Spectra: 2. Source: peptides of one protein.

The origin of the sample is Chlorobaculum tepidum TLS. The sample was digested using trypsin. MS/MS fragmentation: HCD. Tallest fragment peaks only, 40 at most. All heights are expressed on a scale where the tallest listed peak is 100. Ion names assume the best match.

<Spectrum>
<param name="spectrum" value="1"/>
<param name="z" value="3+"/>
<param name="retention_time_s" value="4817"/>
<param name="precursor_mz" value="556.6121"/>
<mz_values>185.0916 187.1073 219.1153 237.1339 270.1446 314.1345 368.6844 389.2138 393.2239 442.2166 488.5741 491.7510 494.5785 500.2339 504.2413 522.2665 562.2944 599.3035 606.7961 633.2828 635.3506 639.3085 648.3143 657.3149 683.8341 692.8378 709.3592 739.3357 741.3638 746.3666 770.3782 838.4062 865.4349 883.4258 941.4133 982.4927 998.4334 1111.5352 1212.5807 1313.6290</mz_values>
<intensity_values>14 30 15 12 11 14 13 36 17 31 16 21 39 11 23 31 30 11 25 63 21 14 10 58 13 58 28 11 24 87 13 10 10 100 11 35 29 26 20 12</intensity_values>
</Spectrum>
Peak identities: 389.2138 y3 +VDR, 504.2413 y4 +D, 633.2828 y5 +E, 746.3666 y6 +I, 883.4258 y7 +H, 442.2166 y7^2, 982.4927 y8 +V, 491.7510 y8^2, 1111.5352 y9 +E, 1212.5807 y10 +T, 606.7961 y10^2, 1313.6290 y11 +T, 657.3149 y11^2, 692.8378 y12^2 +A, 741.3638 y13^2 +P, 494.5785 y13^3, 187.1073 b2 +VS, 648.3143 y11-H2O^2, 683.8341 y12-H2O^2, 185.0916 int. SP, 237.1339 int. VH, 270.1446 int. PAT, 500.2339 int. PATTE, 599.3035 int. PATTEV
Best hit: VSPATTEVHIEDVDR (confidence 99%)

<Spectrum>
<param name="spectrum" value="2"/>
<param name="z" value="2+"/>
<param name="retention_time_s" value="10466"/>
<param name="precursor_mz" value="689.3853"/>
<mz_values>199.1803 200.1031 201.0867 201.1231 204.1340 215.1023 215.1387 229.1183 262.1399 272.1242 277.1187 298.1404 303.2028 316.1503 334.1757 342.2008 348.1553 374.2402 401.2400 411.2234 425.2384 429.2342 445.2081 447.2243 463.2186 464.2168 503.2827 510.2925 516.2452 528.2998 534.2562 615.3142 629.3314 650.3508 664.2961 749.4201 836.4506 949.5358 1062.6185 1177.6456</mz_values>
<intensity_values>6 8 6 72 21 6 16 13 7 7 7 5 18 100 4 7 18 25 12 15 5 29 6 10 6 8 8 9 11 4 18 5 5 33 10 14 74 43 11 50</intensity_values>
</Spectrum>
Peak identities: 204.1340 y2 +GK, 303.2028 y3 +V, 374.2402 y4 +A, 503.2827 y5 +E, 650.3508 y6 +F, 749.4201 y7 +V, 836.4506 y8 +S, 949.5358 y9 +I, 1062.6185 y10 +L, 1177.6456 y11 +D, 201.1231 b2 +TV, 316.1503 b3 +D, 429.2342 b4 +L, 298.1404 b3-H2O, 411.2234 b4-H2O, 401.2400 a4, 201.0867 int. EA, 215.1023 int. VD, 229.1183 int. DL, 277.1187 int. FE, 334.1757 int. SVF, 342.2008 int. DLI, 348.1553 int. FEA, 447.2243 int. VFEA, 463.2186 int. SVFE
Best hit: TVDLISVFEAVGK (confidence 99%)

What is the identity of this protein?
Dihydroxy-acid dehydratase (ilvD, Q8KER4).

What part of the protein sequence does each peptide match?
TVDLISVFEAVGK (157-169), VSPATTEVHIEDVDR (306-320).

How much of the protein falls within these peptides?
5% (28 of 560 residues).